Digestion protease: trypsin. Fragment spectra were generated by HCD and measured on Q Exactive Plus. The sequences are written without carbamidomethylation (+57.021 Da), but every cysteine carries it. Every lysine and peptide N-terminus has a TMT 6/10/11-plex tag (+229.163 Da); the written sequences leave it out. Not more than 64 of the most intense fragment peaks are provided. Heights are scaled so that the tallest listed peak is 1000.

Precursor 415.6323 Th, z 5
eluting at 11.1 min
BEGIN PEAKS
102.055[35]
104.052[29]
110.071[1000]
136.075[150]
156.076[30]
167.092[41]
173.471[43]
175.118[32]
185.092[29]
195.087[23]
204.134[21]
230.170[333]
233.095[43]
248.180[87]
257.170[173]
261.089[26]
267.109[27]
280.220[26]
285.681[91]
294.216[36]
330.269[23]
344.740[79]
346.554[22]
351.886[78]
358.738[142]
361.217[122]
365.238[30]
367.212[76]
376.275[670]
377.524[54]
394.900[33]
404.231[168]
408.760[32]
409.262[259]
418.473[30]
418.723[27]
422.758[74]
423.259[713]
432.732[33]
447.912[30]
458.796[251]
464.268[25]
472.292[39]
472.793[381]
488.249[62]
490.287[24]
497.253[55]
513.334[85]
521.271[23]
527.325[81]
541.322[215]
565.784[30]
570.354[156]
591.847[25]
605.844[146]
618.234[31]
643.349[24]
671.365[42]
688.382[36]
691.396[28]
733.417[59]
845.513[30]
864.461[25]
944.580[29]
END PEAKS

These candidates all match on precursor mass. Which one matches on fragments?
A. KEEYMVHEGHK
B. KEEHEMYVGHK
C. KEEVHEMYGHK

Best fit: C

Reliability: confident
Peaks accounted for: 102.06 imm(E) | 104.05 imm(M) | 110.07 imm(H) | 136.08 imm(Y) | 167.09 int(GH-CO) | 195.09 int(GH) | 230.17 tag ion | 233.10 int(EM-CO) | 257.17 y2++ | 261.09 int(EM) | 267.11 int(HE) | 285.68 y3++ | 294.22 b1++ | 358.74 b2++ | 361.22 b5+++ | 367.21 y4++ | 376.28 y1+ | 377.52 y7+++ | 404.23 b6+++ | 423.26 b3++ | 432.73 y5++ | 447.91 b7+++ | 472.79 b4++ | 488.25 y6-H2O++ | 497.25 y6++ | 513.33 y2+ | 521.27 b9+++ | 541.32 b5++ | 565.78 y7++ | 570.35 y3+ | 605.84 b6++ | 671.37 b7++ | 733.42 y4+ | 845.51 b3+ | 864.46 y5+ | 944.58 b4+